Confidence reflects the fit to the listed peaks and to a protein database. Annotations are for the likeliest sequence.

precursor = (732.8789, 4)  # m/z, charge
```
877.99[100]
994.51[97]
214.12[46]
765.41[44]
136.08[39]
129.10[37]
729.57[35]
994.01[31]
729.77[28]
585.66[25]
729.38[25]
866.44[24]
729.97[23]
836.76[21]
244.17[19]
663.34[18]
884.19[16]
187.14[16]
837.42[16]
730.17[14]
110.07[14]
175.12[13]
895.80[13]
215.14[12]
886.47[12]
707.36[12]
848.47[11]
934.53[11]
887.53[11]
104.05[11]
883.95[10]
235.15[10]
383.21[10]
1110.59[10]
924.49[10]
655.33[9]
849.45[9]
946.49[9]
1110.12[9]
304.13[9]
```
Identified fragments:
y1 +R 175.12
y7 765.41
y7++ 383.21
y17++ 994.01
b2 +VN 214.12
b9-NH3 924.49
Imm-H 110.07
Imm-Y 136.08
y17++ M+1 994.51
Sequences that fit:
  VNVTLEDGIPYLNHAEFHLPVGEAHR at M+1 [weak]
  VNVTLEDGIPYLN(+0.98)HAEFHLPVGEAHR [very weak]
Observed mass: 2927.486 Da (M+1 peak)

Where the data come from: The origin of the sample is Acididesulfobacillus acetoxydans. The sample: strain: DSM 29876; material: cells; medium: anoxic basal medium with glycerol and yeast extract; time: mid-exponential phase; treatment: nitrate as electron acceptor (20 mM nitrate). The peptides come from proteins digested with trypsin. Fragmentation: HCD; instrument: Orbitrap Exploris 480.